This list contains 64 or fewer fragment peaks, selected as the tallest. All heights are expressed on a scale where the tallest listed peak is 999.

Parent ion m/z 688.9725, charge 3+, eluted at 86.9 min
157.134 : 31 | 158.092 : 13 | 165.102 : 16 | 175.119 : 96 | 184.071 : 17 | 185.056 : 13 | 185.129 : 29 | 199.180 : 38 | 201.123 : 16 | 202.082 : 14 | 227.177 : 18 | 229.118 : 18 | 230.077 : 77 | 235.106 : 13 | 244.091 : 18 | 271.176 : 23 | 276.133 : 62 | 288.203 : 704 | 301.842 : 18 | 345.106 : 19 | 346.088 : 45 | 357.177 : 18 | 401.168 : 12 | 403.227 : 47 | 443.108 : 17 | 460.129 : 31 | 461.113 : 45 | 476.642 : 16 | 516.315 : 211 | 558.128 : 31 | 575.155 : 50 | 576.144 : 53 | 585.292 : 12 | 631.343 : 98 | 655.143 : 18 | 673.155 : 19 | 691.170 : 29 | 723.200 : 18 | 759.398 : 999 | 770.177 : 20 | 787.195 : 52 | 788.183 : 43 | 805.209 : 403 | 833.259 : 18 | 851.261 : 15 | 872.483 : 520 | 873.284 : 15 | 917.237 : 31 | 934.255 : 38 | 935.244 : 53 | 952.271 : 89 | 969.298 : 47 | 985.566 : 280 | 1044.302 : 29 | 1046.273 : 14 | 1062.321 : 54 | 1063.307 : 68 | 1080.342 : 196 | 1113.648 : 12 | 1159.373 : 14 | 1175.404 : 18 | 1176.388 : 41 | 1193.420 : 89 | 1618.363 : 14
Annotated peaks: 175.12 [y1]; 288.20 [y2]; 403.23 [y3]; 516.32 [y4]; 631.34 [y5]; 759.40 [y7]; 872.48 [y8]; 985.57 [y9]; 230.08 [b2]; 345.11 [b3]; 460.13 [b4]; 575.16 [b5]; 805.21 [b7]; 952.27 [b8]; 1080.34 [b9]; 1193.42 [b10]; 158.09 [y1-NH3]; 271.18 [y2-NH3]; 443.11 [b4-NH3]; 558.13 [b5-NH3]; 673.16 [b6-NH3]; 787.20 [b7-H2O]; 788.18 [b7-NH3]; 934.26 [b8-H2O]; 935.24 [b8-NH3]; 1062.32 [b9-H2O]; 1063.31 [b9-NH3]; 1175.40 [b10-H2O]; 1176.39 [b10-NH3]; 202.08 [a2]; 157.13 [internal LA-CO]; 185.13 [internal LA]; 199.18 [internal LL-CO]; 201.12 [internal DI-CO]; 227.18 [internal LL]; 229.12 [internal DI]; 244.09 [internal AGD]; 276.13 [internal FQ]; 346.09 [internal DDD]; 357.18 [internal LAGD]; 401.17 [internal GDID]; 461.11 [internal DDDD]
Peptide matches:
1) NDDDDDDFQLLAGDIDLR [0.99]
Formula: C85H129N23O37
Precursor mass error: +1.8 ppm
Bond coverage: 14 of 17
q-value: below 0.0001
Protein: Amidohydrolase-related domain-containing protein (SMACR_05765, A0A8S8ZPP5)
Residues: 51-68
Organism: Sordaria macrospora
Observed mass: 2063.896 Da
Order taken from the database: N1-D2, A12-G13

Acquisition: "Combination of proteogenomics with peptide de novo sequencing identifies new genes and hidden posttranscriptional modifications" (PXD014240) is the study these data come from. Biological source: Sordaria macrospora. Sample details: strain: R19027 (wild type); genotype: wild type; genome: PRJNA391581; material: mycelium; time: 7 days; medium: BMM liquid medium; method: trypsin digestion, pH 8. Cleavage enzyme: trypsin.